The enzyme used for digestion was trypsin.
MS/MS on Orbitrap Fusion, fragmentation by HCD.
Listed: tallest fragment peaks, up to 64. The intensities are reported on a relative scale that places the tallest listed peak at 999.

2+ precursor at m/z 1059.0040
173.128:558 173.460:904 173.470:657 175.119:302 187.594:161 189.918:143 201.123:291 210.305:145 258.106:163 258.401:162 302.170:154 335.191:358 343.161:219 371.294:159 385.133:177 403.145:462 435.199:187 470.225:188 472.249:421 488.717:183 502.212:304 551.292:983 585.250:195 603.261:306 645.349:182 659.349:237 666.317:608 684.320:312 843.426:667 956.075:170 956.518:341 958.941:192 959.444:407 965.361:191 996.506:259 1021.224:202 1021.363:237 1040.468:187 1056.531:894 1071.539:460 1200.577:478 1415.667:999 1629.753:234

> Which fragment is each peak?
1415.667 y14 | 843.426 y9 | 173.128 a2 | 1200.577 y12 | 403.145 int(TGED) | 1071.539 y11 | 472.249 y4 | 959.444 y19(2+) iso1 | 335.191 y3 | 956.518 y10 | 684.320 b7-H2O | 603.261 b6 | 201.123 b2 | 1629.753 y16 | 343.161 int(N(deam)LGG) | 585.250 b6-H2O | 958.941 y19(2+) | 470.225 b5-H2O | 258.106 int(QE) | 302.170 b3

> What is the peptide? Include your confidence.
- TVTGEDVSQEN(deam)LGGASVHSTK, secure

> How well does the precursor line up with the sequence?
Calc. m/z 1059.0033, error +0.7 ppm.

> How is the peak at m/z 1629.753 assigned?
At m/z 1629.753 the ion is y16, which denotes the last 16 residues (DVSQENLGGASVHSTK), charge 1+.

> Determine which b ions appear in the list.
b2, b3 and b6.